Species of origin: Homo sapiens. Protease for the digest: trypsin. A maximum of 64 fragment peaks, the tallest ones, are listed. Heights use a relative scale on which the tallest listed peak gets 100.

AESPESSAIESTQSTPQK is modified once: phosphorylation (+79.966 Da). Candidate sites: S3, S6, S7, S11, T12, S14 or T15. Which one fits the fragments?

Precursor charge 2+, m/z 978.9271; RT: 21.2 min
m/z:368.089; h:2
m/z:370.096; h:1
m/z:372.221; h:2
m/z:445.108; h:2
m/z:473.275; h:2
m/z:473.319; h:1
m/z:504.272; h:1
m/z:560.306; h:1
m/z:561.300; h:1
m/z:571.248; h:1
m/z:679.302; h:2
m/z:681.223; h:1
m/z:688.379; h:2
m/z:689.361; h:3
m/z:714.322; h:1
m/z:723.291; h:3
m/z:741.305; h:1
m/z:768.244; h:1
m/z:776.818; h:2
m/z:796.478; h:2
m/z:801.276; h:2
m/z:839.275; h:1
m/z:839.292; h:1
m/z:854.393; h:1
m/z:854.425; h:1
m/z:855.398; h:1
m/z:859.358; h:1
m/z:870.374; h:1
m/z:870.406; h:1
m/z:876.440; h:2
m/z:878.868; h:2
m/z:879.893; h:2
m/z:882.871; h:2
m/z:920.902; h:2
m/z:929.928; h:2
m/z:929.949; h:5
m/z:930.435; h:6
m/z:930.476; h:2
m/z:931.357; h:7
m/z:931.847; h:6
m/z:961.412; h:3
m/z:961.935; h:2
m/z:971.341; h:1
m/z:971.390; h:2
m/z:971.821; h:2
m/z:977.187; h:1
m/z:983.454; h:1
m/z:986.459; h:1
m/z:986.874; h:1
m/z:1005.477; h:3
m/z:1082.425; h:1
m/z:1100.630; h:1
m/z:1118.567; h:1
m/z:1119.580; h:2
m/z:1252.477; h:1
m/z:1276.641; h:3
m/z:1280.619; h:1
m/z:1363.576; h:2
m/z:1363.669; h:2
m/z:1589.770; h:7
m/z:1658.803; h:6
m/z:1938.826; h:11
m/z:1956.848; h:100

The site turns out to be S3: AES[+79.9663]PESSAIESTQSTPQK. b3 at 368.089, y13 at 1363.669 and y15 at 1589.770 will fit S3 but will not fit S6. A modification at S3 accounts for y12 at 1276.641, y13 at 1363.669 and y15 at 1589.770, whereas one at S7 does not. The fragment evidence, y9 at 1005.477, y12 at 1276.641 and y15 at 1589.770, agrees with S3 but not with S11.

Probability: 0.99
Peaks accounted for: 372.22: y3 +PQK, 473.28: y4 +T, 560.31: y5 +S, 876.44: y8 +STQ, 1005.48: y9 +E, 1118.57: y10 +I, 1276.64: y12 +SA, 1363.67: y13 +S, 1589.77: y15 +PE, 878.87: y16(2+) +S[+79.9663], 368.09: b3 +AES[+79.9663], 681.22: b6 +PES, 768.24: b7 +S, 839.28: b8 +A, 1658.80: y16-H3PO4, 870.37: y16-NH3(2+), 741.31: b8-H3PO4, 854.39: b9-H3PO4, 929.93: parent-H3PO4(2+), 1956.85: parent, 855.40: b9-H3PO4+i